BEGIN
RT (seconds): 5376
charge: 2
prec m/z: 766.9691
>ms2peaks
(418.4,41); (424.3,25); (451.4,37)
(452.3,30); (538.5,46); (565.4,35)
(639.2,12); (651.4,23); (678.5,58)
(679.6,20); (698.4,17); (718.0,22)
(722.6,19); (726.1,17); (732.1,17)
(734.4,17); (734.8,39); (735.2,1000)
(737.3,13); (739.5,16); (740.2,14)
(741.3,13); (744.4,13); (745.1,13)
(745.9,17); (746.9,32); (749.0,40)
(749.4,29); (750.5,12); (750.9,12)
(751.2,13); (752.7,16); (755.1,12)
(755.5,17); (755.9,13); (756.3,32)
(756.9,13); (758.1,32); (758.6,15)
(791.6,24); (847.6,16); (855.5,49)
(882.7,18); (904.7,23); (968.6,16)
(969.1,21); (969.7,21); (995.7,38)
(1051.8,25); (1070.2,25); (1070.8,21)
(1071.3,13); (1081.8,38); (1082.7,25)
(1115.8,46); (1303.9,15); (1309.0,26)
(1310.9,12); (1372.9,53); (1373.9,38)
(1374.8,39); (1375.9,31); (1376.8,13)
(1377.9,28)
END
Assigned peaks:
  451.4 y1
  538.5 y2
  651.4 y3
  855.5 y5
  1115.8 y7
  418.4 b1
  565.4 b2
  678.5 b3
  995.7 b6
  1082.7 b7
  758.1 p-H2O++
  679.6 b3 M+1
Proposed sequence: [TMTpro]-LFIGM[Oxidation]ISK[TMTpro]
Conf.: high, 99%
Lower-ranked matches: nothing close
Formula: C59[13C]14H123N11[15N]4O17S
Calculated monoisotopic mass: 1531.9293 Da
Precursor error: -3.7 ppm
Cleavages seen: 6 of 7
Protein: CUGBP Elav-like family member 1 (CELF1, Q92879)
Residues: 110-117
Measured neutral mass: 1531.924 Da
Order not fixed by the main ion series: G4-M5

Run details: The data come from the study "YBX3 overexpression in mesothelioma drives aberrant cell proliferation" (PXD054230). The sample was taken from Homo sapiens. The study examines changes in RNA-binding proteins in malignant pleural mesothelioma using orthogonal organic phase separation (OOPS). Interfaces (RNA-bound proteins) and inputs (total proteome) of three patient-derived mesothelioma cell lines and healthy primary control cells grown under standard conditions were TMT-multiplexed and analysed, with each deposited result covering all cell lines. Proteins were subjected to digestion with trypsin. The peptide ions were fragmented by CID; the mass spectrometer was Orbitrap Fusion Lumos. Fragments were measured at unit resolution, so match them within 0.5 m/z.